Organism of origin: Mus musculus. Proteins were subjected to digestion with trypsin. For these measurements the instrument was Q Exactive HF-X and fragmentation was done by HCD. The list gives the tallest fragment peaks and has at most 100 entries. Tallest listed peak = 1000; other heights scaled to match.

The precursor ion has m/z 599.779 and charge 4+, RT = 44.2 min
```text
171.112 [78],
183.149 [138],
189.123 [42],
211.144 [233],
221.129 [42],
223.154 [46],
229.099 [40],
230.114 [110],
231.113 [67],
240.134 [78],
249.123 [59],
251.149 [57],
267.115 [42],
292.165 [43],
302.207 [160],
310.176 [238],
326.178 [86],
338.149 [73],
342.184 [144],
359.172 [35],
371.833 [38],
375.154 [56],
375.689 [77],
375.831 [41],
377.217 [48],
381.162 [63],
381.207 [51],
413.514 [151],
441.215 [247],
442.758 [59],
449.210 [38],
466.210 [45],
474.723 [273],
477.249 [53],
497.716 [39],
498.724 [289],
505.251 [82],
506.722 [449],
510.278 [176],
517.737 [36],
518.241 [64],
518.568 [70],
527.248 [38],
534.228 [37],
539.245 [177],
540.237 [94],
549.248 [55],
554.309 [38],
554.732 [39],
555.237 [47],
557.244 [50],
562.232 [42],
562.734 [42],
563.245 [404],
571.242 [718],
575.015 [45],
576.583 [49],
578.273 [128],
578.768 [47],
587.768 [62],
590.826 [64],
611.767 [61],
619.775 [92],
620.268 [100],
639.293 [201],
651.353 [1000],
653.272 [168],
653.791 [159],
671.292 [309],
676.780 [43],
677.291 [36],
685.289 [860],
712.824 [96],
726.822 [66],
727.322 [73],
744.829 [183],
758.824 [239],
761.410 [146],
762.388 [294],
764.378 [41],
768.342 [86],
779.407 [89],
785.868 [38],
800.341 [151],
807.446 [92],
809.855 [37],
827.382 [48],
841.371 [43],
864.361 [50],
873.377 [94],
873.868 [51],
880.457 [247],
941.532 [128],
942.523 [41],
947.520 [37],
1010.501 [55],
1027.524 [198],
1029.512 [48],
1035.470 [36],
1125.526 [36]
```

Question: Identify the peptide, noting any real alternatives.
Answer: RRGHNEM(+15.99)DEPMFTQPLMYK
Estimated confidence: probable
Alternatives: RRGHNEMDEPM(+15.99)FTQPLMYK, outside chance
Too few site-determining ions to place the modification firmly.

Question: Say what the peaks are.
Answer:
651.35	y5
685.29	b11²⁺
571.24	b9²⁺
506.72	b8²⁺
762.39	y6-NH3
441.22	y3
880.46	y7
758.82	b12²⁺
310.18	y2
211.14	PL internal
1027.52	y8
413.51	b10³⁺
800.34	b13-H2O²⁺
342.18	PLM internal
183.15	PL-CO internal
230.11	TQ internal
873.38	b14²⁺
619.78	b10²⁺
779.41	y6
326.18	y5²⁺
375.69	b6²⁺
338.15	b8³⁺
231.11	FT-H2O internal
381.16	b9³⁺
249.12	FT internal
1010.50	y8-NH3
864.36	b14-H2O²⁺
676.78	b11-NH3²⁺
292.17	y2-H2O
562.73	b9-NH3²⁺
221.13	FT-CO internal
562.23	b9-H2O²⁺
229.10	PM internal
497.72	b8-H2O²⁺
449.21	b7²⁺

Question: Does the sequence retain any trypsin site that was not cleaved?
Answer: 2, C-terminal to R1 and R2.

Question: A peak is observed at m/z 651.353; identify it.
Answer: m/z 651.353 is assigned as y5, that is, the last 5 residues (PLMYK), charge 1+.

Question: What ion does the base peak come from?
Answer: The peak at m/z 651.353 is the ion y5, which here means the last 5 residues (PLMYK), charge 1+.